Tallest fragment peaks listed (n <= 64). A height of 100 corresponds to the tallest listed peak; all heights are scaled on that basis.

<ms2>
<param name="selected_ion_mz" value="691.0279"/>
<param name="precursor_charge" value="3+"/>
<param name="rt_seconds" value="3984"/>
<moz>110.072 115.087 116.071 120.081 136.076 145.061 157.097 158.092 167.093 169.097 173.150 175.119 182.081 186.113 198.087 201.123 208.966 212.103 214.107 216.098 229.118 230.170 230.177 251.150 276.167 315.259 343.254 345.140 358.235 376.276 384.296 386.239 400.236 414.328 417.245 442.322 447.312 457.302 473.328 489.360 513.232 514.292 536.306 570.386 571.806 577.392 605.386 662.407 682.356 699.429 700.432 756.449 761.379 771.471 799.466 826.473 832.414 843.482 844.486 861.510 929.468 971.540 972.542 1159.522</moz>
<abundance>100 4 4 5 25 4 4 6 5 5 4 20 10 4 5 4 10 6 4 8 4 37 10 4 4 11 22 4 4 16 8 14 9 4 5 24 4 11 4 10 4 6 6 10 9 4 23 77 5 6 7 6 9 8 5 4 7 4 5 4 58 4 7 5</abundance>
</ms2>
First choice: (+229.16)-IVYGHLDDPASQEIER, probability 99%
Chemical formula: C88[13C]4H144N23[15N]O30
Error: +1.6 ppm
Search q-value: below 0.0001
Protein match: Aconitate hydratase, mitochondrial (ACO2, Q99798)
Location: 69-84
Protein's organism: Homo sapiens
Measured neutral mass: 2070.062 Da
Order not fixed by the main ion series: S11-E13, I14-E15
Fragment annotation: 110.072 = immonium H; 136.076 = immonium Y; 158.092 = y1-NH3; 169.097 = int PA; 175.119 = y1; 198.087 = int SQ-H2O; 201.123 = int LD-CO; 216.098 = int SQ; 229.118 = int LD; 230.170 = intact tag; 251.150 = int HL; 315.259 = a1; 343.254 = b1; 345.140 = int SQE; 400.236 = b5^2; 414.328 = a2; 417.245 = y3; 442.322 = b2; 513.232 = int PASQE; 514.292 = b7^2; 571.806 = b8^2; 577.392 = a3; 605.386 = b3; 662.407 = b4; 761.379 = y6; 771.471 = a5; 799.466 = b5; 832.414 = y7; 929.468 = y8; 1159.522 = y10

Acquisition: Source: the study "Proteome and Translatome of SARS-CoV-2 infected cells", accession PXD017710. The sample under study is from Homo sapiens. Peptides were generated by digestion with trypsin. MS instrument: Q Exactive HF | fragmentation: HCD.